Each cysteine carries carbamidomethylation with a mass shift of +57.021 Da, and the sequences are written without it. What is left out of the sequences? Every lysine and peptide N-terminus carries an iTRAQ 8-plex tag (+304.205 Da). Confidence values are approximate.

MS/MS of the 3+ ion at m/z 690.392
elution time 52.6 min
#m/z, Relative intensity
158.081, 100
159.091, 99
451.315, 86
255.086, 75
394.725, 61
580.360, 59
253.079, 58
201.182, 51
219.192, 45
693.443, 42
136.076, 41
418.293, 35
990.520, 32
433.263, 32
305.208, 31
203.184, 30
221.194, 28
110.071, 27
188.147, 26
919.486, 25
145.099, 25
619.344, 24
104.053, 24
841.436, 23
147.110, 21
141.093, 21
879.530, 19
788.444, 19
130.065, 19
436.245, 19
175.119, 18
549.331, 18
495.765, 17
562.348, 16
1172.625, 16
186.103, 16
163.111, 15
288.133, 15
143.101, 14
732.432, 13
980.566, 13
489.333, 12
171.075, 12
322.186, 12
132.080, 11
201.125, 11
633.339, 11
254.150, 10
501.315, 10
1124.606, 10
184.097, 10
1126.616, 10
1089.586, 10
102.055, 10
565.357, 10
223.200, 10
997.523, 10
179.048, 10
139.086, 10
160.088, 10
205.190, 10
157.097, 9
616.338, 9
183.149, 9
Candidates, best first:
- IASDPMAVTWLEK | 0.99
Modified residues: only the fixed ones; Formula: C80[13C]14H153N21[15N]2O26S; Bonds covered: 10 of 12; Source protein: Fatty acid hydroxylase domain-containing protein (C7M84_009172, A0A3R7Q9Z7); Taxon: Penaeus vannamei; Order taken from the database: S3-P5
Ions assigned:
| m/z | ion |
|---|---|
| 451.315 | y1 |
| 580.360 | y2 |
| 693.443 | y3 |
| 879.530 | y4 |
| 980.566 | y5 |
| 418.293 | b1 |
| 489.333 | b2 |
| 788.444 | b5 |
| 919.486 | b6 |
| 990.520 | b7 |
| 1089.586 | b8 |
| 562.348 | y2-H2O |
| 1172.625 | b9-H2O |
| 102.055 | imm(E) |
| 104.053 | imm(M) |
| 159.091 | imm(W) |

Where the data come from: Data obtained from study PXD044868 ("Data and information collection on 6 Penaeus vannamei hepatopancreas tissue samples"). Species: Penaeus vannamei. Enzyme: trypsin. MS used: Q Exactive HF.